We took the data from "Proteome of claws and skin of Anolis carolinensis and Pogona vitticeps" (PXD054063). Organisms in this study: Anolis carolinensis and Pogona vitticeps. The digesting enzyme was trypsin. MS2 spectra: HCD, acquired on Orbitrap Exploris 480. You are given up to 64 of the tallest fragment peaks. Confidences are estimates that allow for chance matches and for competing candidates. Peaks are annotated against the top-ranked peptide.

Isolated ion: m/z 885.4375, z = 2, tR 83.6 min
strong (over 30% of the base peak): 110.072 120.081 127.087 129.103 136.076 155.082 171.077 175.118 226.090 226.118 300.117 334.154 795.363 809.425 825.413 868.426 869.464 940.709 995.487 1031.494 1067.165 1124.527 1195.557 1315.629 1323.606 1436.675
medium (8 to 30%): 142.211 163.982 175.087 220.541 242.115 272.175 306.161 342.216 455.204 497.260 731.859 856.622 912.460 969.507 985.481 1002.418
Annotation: y1+ 175.118 | y7+ 795.363 | y9+ 995.487 | y10+ 1124.527 | y11+ 1195.557 | y12+ 1323.606 | y13+ 1436.675 | b2+ 334.154 | a2+ 306.161 | internal-SPD 300.117 | Imm-F 120.081 | Imm-Y 136.076
Sequence: FWLQAESLSPDASYR
Conf.: confident, 99%
Theoretical neutral mass: 1768.8420 Da
Share of listed intensity explained: 33%
Backbone bonds with an ion: 7 of 14
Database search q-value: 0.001
Order not fixed by the main ion series: F1-W2, S7-L8, S9-Y14